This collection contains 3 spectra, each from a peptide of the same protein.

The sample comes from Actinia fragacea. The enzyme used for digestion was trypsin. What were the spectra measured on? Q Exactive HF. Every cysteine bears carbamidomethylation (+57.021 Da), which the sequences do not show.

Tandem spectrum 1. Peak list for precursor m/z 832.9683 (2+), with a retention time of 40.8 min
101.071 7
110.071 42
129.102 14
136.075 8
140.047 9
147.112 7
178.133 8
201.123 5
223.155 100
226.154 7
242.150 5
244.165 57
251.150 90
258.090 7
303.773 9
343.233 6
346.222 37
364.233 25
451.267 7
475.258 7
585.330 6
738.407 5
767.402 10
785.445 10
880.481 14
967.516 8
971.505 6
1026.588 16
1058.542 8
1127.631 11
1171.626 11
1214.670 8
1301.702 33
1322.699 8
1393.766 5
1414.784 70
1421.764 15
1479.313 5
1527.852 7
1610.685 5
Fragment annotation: Imm-Q 101.071, Imm-H 110.071, y1-H2O 129.102, y1 147.112, internal-IS 201.123, a2 223.155, y2-H2O 226.154, internal-LQ 242.150, y2 244.165, b2 251.150, y3 343.233, b3-H2O 346.222, b3 364.233, b4 451.267, b10-H2O^2 475.258, y5 585.330, b8 767.402, y7 785.445, b9 880.481, b10 967.516, y10 1026.588, y11 1127.631, y12 1214.670, y13 1301.702, b13 1322.699, a14 1393.766, y14 1414.784, b14 1421.764
Best candidate: HIISSTGALSLQNVPK, high

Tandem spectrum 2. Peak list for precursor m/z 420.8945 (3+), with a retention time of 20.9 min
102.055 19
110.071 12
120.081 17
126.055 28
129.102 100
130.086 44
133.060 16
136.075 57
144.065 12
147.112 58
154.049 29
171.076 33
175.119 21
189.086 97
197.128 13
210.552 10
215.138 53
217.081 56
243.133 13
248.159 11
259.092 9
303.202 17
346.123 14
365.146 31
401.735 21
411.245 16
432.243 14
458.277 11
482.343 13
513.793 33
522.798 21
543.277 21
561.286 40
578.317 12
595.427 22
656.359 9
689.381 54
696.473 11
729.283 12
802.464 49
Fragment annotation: Imm-E 102.055, y1-H2O 129.102, y1-NH3 130.086, y1 147.112, a2 189.086, internal-EI-CO 215.138, b2 217.081, internal-EI 243.133, internal-EE 259.092, y3 303.202, b3 346.123, y7^2 401.735, y4 432.243, y8^2 458.277, y9-H2O^2 513.793, y9^2 522.798, y5-H2O 543.277, y5 561.286, y10-H2O^2 578.317, y6 689.381, y7 802.464
Best candidate: SEEILKEEGVK, high

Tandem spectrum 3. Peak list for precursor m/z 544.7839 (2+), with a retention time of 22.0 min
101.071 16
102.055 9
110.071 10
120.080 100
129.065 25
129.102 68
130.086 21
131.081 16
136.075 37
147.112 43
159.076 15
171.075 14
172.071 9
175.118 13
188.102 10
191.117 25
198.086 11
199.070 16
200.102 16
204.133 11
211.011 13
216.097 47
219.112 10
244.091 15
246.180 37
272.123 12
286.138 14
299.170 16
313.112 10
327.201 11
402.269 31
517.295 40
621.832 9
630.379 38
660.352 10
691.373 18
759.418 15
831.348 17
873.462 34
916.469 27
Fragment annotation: Imm-E 102.055, y1-H2O 129.102, y1-NH3 130.086, y1 147.112, a2 188.102, b2-H2O 198.086, b2-NH3 199.070, b2 216.097, y2 246.180, internal-DGV 272.123, internal-IDG 286.138, b3-NH3 313.112, y4 402.269, y5 517.295, y6 630.379, y7 759.418, y8 873.462
Best candidate: TNNEIDGVVK, high

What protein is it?
Dihydrolipoyl dehydrogenase (LOC116287806, A0A6P8H1U8, Actinia tenebrosa).

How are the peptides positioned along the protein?
HIISSTGALSLQNVPK (201-216), SEEILKEEGVK (407-417), TNNEIDGVVK (433-442).

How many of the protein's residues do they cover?
37 out of 511 residues (7%).